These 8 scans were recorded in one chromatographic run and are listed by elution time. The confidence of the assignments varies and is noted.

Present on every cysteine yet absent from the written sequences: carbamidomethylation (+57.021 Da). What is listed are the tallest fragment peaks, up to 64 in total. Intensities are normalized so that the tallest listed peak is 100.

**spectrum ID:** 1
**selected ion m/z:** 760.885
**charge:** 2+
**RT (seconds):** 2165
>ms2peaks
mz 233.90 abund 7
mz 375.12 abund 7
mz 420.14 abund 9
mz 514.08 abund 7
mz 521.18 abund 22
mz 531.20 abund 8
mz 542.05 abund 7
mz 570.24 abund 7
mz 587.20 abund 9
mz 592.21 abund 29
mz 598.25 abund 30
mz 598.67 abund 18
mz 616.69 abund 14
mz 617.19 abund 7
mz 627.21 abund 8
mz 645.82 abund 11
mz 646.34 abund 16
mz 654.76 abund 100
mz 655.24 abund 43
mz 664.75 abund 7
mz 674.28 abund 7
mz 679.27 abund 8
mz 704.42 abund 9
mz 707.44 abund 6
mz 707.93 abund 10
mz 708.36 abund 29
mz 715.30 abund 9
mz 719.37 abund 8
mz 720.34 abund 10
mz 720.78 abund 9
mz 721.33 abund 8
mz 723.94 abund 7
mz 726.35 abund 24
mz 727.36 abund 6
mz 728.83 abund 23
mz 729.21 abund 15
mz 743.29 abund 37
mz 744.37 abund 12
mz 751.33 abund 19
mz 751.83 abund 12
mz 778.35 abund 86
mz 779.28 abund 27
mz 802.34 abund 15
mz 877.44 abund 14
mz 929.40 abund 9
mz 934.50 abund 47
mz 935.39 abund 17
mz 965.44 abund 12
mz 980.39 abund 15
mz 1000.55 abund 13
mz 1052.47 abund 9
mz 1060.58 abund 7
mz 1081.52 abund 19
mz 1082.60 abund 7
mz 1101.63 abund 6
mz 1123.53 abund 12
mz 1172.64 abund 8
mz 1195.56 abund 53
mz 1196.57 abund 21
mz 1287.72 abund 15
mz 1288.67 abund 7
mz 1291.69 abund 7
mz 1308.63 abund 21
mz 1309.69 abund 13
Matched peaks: y4 at 420.14, y5 at 521.18, y6 at 592.21, y7 at 721.33, y8 at 778.35, y9 at 877.44, y10 at 934.50, y11 at 1081.52, y12 at 1195.56, y12++ at 598.25, y13 at 1308.63, y13++ at 654.76, b5 at 587.20, b7 at 743.29, b9 at 929.40, b10 at 1000.55, b11 at 1101.63, b12 at 1172.64, b13 at 1287.72, y13-NH3 at 1291.69, y13-H2O++ at 645.82, b5-NH3 at 570.24, b6-NH3 at 627.21, b7-NH3 at 726.35, y14++ or y7-NH3 at 704.42, p-H2O++ at 751.83, b7-NH3 iso1 at 727.36, b7 iso1 at 744.37, y8 iso1 at 779.28, y10 iso1 at 935.39, y11 iso1 at 1082.60, y12 iso1 at 1196.57, b13 iso1 at 1288.67, y13 iso1 at 1309.69
Peptide: IVINM[Oxidation]GVGEATADSK
Certainty: secure
Could also be: none in contention
Share of listed intensity explained: 66%
Cleavages seen: 12 of 14

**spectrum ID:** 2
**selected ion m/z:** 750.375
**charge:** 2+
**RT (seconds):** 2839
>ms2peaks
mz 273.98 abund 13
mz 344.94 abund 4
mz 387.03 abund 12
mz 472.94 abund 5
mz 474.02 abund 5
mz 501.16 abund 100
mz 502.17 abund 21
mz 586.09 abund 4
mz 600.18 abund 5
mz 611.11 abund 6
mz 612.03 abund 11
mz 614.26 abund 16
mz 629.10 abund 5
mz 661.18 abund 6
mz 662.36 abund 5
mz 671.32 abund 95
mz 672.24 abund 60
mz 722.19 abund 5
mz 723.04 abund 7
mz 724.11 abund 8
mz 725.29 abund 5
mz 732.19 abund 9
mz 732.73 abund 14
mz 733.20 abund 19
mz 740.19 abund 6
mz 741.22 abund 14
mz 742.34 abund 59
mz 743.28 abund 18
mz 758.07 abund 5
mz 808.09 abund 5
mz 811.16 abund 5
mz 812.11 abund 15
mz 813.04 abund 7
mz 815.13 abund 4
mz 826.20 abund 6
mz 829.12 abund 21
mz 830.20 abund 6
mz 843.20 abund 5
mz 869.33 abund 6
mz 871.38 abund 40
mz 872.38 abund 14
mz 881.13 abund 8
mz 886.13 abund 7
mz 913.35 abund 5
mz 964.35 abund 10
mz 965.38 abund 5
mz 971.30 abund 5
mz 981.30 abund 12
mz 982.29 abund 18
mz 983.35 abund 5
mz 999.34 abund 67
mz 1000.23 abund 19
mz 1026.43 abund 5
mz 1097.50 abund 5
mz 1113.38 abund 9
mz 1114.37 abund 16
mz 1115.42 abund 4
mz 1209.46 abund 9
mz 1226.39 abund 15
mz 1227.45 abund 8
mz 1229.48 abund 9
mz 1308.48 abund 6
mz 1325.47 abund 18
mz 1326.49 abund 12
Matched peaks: y2 at 273.98, y3 at 387.03, y4 at 501.16, y5 at 614.26, y6 at 671.32, y7 at 742.34, y8 at 871.38, y10 at 1114.37, y11 at 1229.48, b6 at 629.10, b7 at 758.07, b8 at 829.12, b9 at 886.13, b11 at 1113.38, b12 at 1226.39, b13 at 1325.47, y10-NH3 at 1097.50, b6-H2O at 611.11, b6-NH3 at 612.03, b7-H2O at 740.19, b8-H2O at 811.16, b8-NH3 at 812.11, b9-NH3 at 869.33, b10-H2O at 981.30, b10-NH3 at 982.29, b12-NH3 at 1209.46, b13-NH3 at 1308.48, a10 at 971.30, y9 or b10 at 999.34, y4 iso1 at 502.17, y7 iso1 at 743.28, b8-NH3 iso1 at 813.04, b8 iso1 at 830.20, y8 iso1 at 872.38, b10-NH3 iso1 at 983.35, y10 iso1 at 1115.42, b12 iso1 at 1227.45
Peptide: GVNDDQEAGINIVR
Certainty: secure
Could also be: none in contention
Share of listed intensity explained: 73%
Cleavages seen: 10 of 13
From protein: Chaperonin GroEL (groL, A0A7Y2RAZ7)

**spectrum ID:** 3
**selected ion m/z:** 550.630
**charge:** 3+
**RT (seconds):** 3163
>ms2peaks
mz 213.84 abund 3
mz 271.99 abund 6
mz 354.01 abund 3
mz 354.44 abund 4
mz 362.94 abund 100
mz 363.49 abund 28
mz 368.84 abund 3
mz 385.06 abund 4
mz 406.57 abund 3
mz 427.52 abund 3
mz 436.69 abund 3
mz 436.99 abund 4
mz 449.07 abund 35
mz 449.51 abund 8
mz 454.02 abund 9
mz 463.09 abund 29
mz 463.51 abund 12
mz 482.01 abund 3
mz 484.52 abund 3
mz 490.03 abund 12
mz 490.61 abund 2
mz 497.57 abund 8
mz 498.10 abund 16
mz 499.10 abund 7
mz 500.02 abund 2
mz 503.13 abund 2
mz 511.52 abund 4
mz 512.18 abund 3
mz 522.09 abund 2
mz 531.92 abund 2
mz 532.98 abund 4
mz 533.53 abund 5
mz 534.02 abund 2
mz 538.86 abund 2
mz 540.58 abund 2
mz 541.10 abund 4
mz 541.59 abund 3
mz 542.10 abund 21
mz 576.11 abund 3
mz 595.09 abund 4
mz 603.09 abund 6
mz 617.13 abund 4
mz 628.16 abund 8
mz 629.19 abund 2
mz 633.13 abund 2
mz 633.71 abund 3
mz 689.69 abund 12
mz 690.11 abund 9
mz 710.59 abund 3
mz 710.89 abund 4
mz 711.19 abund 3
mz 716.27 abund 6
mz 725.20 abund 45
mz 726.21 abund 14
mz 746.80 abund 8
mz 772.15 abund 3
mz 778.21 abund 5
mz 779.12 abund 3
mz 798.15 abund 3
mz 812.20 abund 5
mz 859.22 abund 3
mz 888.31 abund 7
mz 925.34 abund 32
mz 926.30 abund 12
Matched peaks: y2 at 271.99, y3 at 385.06, y5 at 628.16, y6 at 725.20, y6++ at 362.94, b9 at 778.21, b10 at 925.34, b10++ at 463.09, b12++ at 576.11, b13++ at 633.13, b14++ at 689.69, b10-H2O++ at 454.02, y5 iso1 at 629.19, y6 iso1 at 726.21, b9 iso1 at 779.12, b10 iso1 at 926.30
Peptide: ALAHITGGGFPENIPR
Certainty: secure
Could also be: none in contention
Share of listed intensity explained: 50%
Cleavages seen: 6 of 15

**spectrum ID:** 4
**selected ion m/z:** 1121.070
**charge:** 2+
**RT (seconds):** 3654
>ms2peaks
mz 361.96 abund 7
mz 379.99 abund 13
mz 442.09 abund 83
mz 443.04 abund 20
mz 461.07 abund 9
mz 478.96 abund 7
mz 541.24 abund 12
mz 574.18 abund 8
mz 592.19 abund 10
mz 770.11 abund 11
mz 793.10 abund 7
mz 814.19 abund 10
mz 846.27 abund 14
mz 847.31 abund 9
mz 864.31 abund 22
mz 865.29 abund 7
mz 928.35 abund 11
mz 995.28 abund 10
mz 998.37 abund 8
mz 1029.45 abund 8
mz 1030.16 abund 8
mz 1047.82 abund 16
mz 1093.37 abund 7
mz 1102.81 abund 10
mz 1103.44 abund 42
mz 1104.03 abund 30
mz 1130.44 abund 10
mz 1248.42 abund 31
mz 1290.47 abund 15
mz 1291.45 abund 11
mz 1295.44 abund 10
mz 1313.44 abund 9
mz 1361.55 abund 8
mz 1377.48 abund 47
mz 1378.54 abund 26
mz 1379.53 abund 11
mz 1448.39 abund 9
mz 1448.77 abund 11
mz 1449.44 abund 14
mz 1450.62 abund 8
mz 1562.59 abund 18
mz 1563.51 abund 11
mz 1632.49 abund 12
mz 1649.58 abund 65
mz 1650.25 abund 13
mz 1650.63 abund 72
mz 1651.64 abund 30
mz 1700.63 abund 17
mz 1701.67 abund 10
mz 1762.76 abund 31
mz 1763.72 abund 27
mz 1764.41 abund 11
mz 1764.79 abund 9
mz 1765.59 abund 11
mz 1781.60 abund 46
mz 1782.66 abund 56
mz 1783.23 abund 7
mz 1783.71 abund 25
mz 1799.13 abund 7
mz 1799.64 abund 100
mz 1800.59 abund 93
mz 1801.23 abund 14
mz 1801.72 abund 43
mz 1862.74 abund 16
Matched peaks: y4 at 442.09, y5 at 541.24, y7 at 814.19, y8 at 928.35, y9 at 1029.45, y10 at 1130.44, y11 at 1290.47, y12 at 1377.48, y14 at 1562.59, y15 at 1649.58, y16 at 1762.76, b3 at 379.99, b4 at 478.96, b5 at 592.19, b7 at 793.10, b8 at 864.31, b12 at 1313.44, b15 at 1700.63, b16 at 1799.64, b18++ at 998.37, b3-H2O at 361.96, b4-H2O at 461.07, b5-H2O at 574.18, b8-H2O at 846.27, b10-H2O at 1093.37, b12-H2O at 1295.44, b16-H2O at 1781.60, b16-NH3 at 1782.66, y4 iso1 at 443.04, b8 iso1 at 865.29, y11 iso1 at 1291.45, y12 iso1 at 1378.54, y14 iso1 at 1563.51, b15 iso1 at 1701.67, y16 iso1 at 1763.72, b16 iso1 at 1800.59
Peptide: EHLVISNASCTTNCLVPVVK
Certainty: secure
Could also be: none in contention
Share of listed intensity explained: 64%
Cleavages seen: 14 of 19

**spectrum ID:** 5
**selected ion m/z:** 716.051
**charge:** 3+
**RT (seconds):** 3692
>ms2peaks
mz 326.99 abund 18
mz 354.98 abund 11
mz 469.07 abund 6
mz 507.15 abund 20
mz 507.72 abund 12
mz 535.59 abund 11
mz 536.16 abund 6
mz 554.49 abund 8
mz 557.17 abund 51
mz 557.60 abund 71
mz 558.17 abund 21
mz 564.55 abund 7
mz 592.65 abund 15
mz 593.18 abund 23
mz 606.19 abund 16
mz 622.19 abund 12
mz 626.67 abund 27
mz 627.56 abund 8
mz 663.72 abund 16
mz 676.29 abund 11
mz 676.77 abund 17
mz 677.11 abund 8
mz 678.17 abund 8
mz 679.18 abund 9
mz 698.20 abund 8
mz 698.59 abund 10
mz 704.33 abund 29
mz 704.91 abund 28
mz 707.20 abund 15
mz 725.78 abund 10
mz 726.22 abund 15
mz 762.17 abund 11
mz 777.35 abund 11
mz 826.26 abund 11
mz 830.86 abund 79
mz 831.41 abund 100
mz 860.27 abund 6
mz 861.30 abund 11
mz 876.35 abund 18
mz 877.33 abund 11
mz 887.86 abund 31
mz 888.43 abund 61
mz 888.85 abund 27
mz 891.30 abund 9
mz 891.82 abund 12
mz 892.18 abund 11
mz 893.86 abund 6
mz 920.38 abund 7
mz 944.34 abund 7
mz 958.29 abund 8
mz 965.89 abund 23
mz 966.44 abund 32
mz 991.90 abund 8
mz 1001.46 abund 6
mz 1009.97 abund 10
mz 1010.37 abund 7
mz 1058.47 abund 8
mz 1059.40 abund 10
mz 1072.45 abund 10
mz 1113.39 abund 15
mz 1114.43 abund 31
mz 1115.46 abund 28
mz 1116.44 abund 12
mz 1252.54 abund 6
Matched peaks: y6 at 606.19, y9 at 944.34, y10 at 1001.46, y11 at 1058.47, y13 at 1252.54, y14++ at 676.77, y15++ at 726.22, y17++ at 831.41, y17+++ at 554.49, y18++ at 888.43, y20++ at 966.44, y21++ at 1009.97, b5-NH3 at 469.07, b8-H2O at 777.35, b12-H2O++ at 564.55, y18+++ or b13-H2O++ at 592.65
Peptide: QSGVNPIVVHGGGPQIGAMLSK
Certainty: secure
Could also be: none in contention
Share of listed intensity explained: 28%
Cleavages seen: 11 of 21

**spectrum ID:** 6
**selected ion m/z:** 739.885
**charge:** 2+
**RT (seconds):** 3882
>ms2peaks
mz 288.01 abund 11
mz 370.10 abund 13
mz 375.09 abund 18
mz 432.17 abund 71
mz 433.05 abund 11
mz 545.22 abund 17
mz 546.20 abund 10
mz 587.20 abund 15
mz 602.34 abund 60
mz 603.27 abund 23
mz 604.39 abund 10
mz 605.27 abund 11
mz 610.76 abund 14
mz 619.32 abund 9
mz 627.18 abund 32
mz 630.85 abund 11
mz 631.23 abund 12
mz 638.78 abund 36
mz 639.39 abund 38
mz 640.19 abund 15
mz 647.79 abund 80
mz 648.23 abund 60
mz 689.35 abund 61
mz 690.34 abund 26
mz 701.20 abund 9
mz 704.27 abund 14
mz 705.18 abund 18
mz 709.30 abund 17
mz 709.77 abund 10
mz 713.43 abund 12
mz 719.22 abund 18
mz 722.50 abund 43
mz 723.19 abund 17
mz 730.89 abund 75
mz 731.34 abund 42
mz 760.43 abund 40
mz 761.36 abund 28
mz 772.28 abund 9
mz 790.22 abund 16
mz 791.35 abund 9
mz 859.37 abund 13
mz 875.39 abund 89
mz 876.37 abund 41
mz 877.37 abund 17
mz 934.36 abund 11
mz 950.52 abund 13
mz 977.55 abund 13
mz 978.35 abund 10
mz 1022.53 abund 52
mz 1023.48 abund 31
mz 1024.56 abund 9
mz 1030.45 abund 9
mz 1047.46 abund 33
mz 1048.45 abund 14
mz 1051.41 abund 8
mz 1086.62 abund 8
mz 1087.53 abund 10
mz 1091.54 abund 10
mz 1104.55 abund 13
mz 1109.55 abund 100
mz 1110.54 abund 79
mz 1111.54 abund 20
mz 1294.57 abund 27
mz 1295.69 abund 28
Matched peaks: y2 at 288.01, y3 at 375.09, y4 at 432.17, y5 at 545.22, y6 at 602.34, y7 at 689.35, y8 at 760.43, y9 at 875.39, y10 at 1022.53, y11 at 1109.55, y12++ at 619.32, y13 at 1294.57, y13++ at 647.79, y14++ at 704.27, b4 at 370.10, b7 at 719.22, b8 at 790.22, b10 at 934.36, b11 at 1047.46, b12 at 1104.55, y11-H2O at 1091.54, b6-NH3 at 587.20, b7-H2O at 701.20, b8-H2O at 772.28, b9-H2O at 859.37, b11-NH3 at 1030.45, b12-NH3 at 1087.53, p-H2O++ at 730.89, y4 iso1 at 433.05, y6 iso1 at 603.27, y7 iso1 at 690.34, b8 iso1 at 791.35, y9 iso1 at 876.37, y10 iso1 at 1023.48, b11 iso1 at 1048.45, y11 iso1 at 1110.54
Peptide: AIGQSFDASGLGSLR
Certainty: secure
Could also be: none in contention
Share of listed intensity explained: 67%
Cleavages seen: 13 of 14

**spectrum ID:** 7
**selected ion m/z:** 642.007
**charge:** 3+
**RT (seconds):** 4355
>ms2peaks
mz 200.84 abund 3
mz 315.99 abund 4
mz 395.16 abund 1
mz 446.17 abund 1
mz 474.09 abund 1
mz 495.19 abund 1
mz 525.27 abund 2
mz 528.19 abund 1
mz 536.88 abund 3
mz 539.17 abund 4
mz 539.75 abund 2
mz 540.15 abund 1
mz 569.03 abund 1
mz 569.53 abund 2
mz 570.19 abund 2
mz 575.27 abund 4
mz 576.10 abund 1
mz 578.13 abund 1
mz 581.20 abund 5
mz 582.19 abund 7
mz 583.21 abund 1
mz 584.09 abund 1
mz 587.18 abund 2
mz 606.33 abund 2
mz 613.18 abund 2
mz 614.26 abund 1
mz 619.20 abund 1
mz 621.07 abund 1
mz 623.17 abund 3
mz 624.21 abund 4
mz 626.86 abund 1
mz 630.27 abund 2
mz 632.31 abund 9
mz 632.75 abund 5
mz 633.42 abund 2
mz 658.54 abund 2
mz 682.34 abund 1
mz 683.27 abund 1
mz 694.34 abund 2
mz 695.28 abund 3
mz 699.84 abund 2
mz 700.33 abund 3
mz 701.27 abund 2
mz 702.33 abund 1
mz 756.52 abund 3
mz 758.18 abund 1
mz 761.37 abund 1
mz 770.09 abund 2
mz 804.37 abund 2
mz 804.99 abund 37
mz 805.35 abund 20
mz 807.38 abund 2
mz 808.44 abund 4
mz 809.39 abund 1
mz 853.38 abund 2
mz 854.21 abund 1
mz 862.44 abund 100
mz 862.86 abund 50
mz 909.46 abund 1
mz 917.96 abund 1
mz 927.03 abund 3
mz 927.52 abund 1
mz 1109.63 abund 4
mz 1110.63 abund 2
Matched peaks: y13++ at 699.84, y14++ at 756.52, y15++ at 804.99, y16++ at 862.86, y17++ at 927.03, b2 at 200.84, b3 at 315.99, b10++ at 582.19
Peptide: AEDPLFILYTSGSTGKPK
Certainty: favoured
Could also be: AEDPLFLLYTSGSTGKPK [outside chance]

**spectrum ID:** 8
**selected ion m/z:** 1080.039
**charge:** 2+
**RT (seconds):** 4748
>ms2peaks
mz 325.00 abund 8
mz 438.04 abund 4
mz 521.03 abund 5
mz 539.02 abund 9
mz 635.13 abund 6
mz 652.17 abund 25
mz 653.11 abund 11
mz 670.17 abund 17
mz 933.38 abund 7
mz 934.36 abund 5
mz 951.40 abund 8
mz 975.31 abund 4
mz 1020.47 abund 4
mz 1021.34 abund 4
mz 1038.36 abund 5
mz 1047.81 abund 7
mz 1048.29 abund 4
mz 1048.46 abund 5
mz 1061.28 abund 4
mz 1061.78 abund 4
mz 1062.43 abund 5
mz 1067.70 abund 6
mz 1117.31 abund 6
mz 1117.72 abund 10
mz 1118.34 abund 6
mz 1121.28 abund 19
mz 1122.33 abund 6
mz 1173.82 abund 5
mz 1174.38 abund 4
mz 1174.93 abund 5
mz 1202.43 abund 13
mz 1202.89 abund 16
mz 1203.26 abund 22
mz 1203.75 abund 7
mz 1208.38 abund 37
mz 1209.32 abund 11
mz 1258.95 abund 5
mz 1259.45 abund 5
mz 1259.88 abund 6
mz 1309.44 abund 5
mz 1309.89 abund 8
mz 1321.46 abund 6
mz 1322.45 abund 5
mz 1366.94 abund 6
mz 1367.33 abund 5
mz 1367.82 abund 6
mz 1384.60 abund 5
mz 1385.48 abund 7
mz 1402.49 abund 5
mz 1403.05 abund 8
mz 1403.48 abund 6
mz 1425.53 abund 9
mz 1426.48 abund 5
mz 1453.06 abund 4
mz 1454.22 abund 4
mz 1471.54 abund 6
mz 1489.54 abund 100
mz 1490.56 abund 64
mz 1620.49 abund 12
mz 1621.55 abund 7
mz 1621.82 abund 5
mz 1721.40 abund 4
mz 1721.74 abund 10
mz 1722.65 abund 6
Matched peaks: y10 at 1121.28, y11 at 1208.38, y12 at 1321.46, y14 at 1489.54, y15 at 1620.49, y16 at 1721.74, b3 at 325.00, b4 at 438.04, b5 at 539.02, b6 at 670.17, b9 at 951.40, b10 at 1038.36, y14-H2O at 1471.54, b5-H2O at 521.03, b6-H2O at 652.17, b9-H2O at 933.38, b10-H2O at 1020.47, b11-NH3 at 1118.34, y10 iso1 at 1122.33, y11 iso1 at 1209.32, y12 iso1 at 1322.45, y14 iso1 at 1490.56, y15 iso1 at 1621.55, y16 iso1 at 1722.65
Peptide: PINITMPALSPTM[Oxidation]EEGNLSK
Certainty: probable
Could also be: none in contention
Share of listed intensity explained: 60%
Cleavages seen: 7 of 19

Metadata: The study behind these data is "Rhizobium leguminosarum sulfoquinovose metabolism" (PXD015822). The material is from Rhizobium cf. leguminosarum. Sample details: material: whole cell lysate; treatment: sulfoquinovose. Digestion enzyme: trypsin. The fragmentation method was CID, and the measurements were made on LTQ Orbitrap Elite. Fragment tolerance: 0.5 m/z.